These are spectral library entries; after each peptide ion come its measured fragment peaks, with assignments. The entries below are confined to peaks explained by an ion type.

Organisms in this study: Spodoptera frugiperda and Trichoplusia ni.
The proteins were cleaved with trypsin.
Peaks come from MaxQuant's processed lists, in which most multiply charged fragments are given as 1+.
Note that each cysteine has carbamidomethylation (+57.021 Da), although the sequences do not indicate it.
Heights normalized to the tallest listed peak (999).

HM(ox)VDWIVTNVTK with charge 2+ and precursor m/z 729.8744
129.103/52 = y1-H2O
147.113/70 = y1
216.098/36 = internal TN
221.103/112 = b2-CH4SO
230.150/40 = y2-H2O
248.161/181 = y2
285.102/177 = b2
315.165/43 = internal VTN
320.171/36 = b3-CH4SO
347.228/46 = y3
384.171/40 = b3
435.198/37 = b4-CH4SO
449.218/34 = b7(2+)
461.276/59 = y4
499.197/55 = b4
562.319/121 = y5
621.282/36 = b5-CH4SO
661.394/86 = y6
685.271/93 = b5
734.365/73 = b6-CH4SO
774.474/67 = y7
798.358/239 = b6
833.430/89 = b7-CH4SO
897.429/143 = b7
960.552/98 = y8
980.467/65 = b8-H2O
1075.578/103 = y9
1112.517/75 = b9
1174.647/264 = y10
1257.690/133 = y11-CH4SO
1321.684/58 = y11
1458.742/999 = precursor
Match confidence: confident, 99%

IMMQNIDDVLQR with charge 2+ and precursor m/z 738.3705
175.119/96 = y1
217.137/462 = a2
243.109/39 = internal QN
245.132/329 = b2
260.107/160 = internal MQ
286.152/32 = y2-NH3
303.179/80 = y2
374.150/86 = internal MQN
376.174/42 = b3
391.147/59 = internal MMQ
416.263/139 = y3
487.237/29 = internal MQNI
515.331/261 = y4
601.249/55 = b5-NH3
618.276/52 = b5
630.359/291 = y5
745.386/737 = y6
858.470/392 = y7
955.487/116 = y8-NH3
972.513/999 = y8
1082.560/183 = y9-H2O
1083.547/350 = y9-NH3
1100.572/510 = y9
1214.585/97 = y10-NH3
1231.613/830 = y10
1345.630/31 = y11-NH3
1362.653/147 = y11
Match confidence: confident, 99%

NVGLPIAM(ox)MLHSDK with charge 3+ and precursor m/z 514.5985
129.103/53 = y1-H2O
143.118/96 = internal GL-CO
171.113/23 = internal GL
183.149/301 = internal LP-CO
186.124/603 = a2
211.144/130 = internal LP
214.119/222 = b2
271.140/95 = b3
282.181/44 = internal PIA
349.174/102 = y3
486.231/45 = y4
570.774/30 = y10-H2O(2+)
730.359/40 = y6
877.382/38 = y7
948.434/392 = y8
1094.569/43 = y10-CH4SO
1158.569/999 = y10
Match confidence: probable, 90%
Could also be: NVGLPIAMM(ox)LHSDK [unlikely, 10%]

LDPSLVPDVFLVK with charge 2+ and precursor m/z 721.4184
120.081/25 = imm(F)
147.113/52 = y1
157.096/26 = internal PS-CO
167.082/60 = internal PS-H2O
185.093/162 = internal PS
201.123/30 = a2
213.088/40 = internal DP
229.119/57 = b2
298.177/292 = a3
312.156/51 = internal VPD
359.265/59 = y3
397.244/154 = internal PSLV
459.221/40 = internal PDVF
506.336/42 = y4
572.310/62 = internal PDVFL
598.353/139 = y11-H2O(2+)
605.401/60 = y5
607.364/49 = y11(2+)
671.380/98 = internal PDVFLV
817.484/999 = y7
916.553/278 = y8
1029.640/104 = y9
1116.669/122 = y10
Match confidence: confident, 99%

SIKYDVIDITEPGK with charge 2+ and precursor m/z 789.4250
129.102/804 = y1-H2O
147.113/87 = y1
173.129/293 = a2
186.123/40 = y2-H2O
201.123/65 = b2
204.134/132 = y2
283.178/76 = y3-H2O
301.187/999 = y3
329.219/23 = b3
378.168/54 = internal YDV
407.192/47 = internal KYD
412.219/90 = y4-H2O
430.230/83 = y4
443.213/54 = internal DVID
474.270/57 = b4-H2O
492.279/145 = b4
506.263/49 = internal KYDV
531.281/151 = y5
607.307/93 = b5
639.331/26 = b11(2+)
644.362/111 = y6
706.380/68 = b6
759.391/185 = y7
819.472/33 = b7
872.472/191 = y8
934.487/57 = b8
971.544/166 = y9
1086.566/359 = y10
1231.624/38 = y11-H2O
1249.629/549 = y11
1277.681/32 = b11
1359.706/26 = y12-H2O
1377.723/447 = y12
Match confidence: confident, 99%